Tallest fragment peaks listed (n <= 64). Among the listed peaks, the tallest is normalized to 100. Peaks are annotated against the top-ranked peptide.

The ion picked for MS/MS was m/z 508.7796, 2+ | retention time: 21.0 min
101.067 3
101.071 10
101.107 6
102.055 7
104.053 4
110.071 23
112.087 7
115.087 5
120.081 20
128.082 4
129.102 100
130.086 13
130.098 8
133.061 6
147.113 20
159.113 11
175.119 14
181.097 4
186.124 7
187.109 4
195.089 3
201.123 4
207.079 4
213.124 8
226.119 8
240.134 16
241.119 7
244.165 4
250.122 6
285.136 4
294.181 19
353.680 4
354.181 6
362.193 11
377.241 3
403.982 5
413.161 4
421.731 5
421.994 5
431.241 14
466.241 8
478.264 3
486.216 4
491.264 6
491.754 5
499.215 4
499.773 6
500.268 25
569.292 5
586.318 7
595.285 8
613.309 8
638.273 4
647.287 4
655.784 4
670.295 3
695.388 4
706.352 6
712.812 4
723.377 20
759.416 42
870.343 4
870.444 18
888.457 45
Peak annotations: 147.113 [y_1 +K], 294.181 [y_2 +F], 431.241 [y_3 +H], 759.416 [y_6 +SLQ], 888.457 [y_7 +E], 586.318 [b_5], 723.377 [b_6 +H], 362.193 [b_6 2+], 870.444 [b_7 +F], 129.102 [y_1-H2O], 130.086 [y_1-NH3], 240.134 [b_2-H2O], 241.119 [b_2-NH3], 569.292 [b_5-NH3], 706.352 [b_6-NH3], 353.680 [b_6-NH3 2+], 101.107 [a_1], 695.388 [a_6], 499.773 [prec-H2O 2+], 500.268 [prec-NH3 2+], 201.123 [SL internal], 285.136 [HF internal], 466.241 [SLQH internal], 101.071 [immonium Q], 102.055 [immonium E], 110.071 [immonium H], 120.081 [immonium F]
Best hit: KESLQHFK
Reliability: 70%
Next best: KESIQHFK - 25%
These differ only by I and L, which have the same mass.
Neutral mass: 1015.545 Da

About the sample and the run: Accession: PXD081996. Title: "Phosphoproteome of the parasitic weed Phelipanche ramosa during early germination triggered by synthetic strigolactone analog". Experimental condition: organism: Phelipanche ramosa; material: seeds. Peptides were generated by digestion with trypsin. Mass spectrometer Orbitrap Exploris 240, fragmentation HCD.